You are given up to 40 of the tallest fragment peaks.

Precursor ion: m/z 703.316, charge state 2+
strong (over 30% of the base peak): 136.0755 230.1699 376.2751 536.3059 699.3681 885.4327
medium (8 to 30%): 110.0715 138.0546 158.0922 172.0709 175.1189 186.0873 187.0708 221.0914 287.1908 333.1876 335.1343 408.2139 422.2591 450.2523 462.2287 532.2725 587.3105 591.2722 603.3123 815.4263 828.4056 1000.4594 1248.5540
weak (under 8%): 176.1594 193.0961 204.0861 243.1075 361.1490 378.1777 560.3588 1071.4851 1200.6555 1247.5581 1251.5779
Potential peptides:
1) YGNADGEYC(+57.02)K(+229.16) [very strong]
Formula: C57[13C]4H89N14[15N]O21S | Theoretical neutral mass: 1404.6183 Da | Share of listed intensity explained: 65% | Bonds covered: 8 of 9 | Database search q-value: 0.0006 | Precursor neutral mass: 1404.617 Da
Interpreted peaks:
immonium Y	136.0755
int NA-CO	158.0922
int GN	172.0709
int NA	186.0873
int AD	187.0708
a2	193.0961
b2	221.0914
cleaved tag	230.1699
int GNA	243.1075
b3	335.1343
y1	376.2751
y2	536.3059
y3	699.3681
y4	828.4056
y5	885.4327
y6	1000.4594

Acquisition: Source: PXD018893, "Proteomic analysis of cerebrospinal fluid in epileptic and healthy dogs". Taxon: Canis lupus familiaris. Experimental condition: material: cerebrospinal fluid. Proteins were digested with trypsin. Measurements were performed with Q Exactive Plus as the instrument.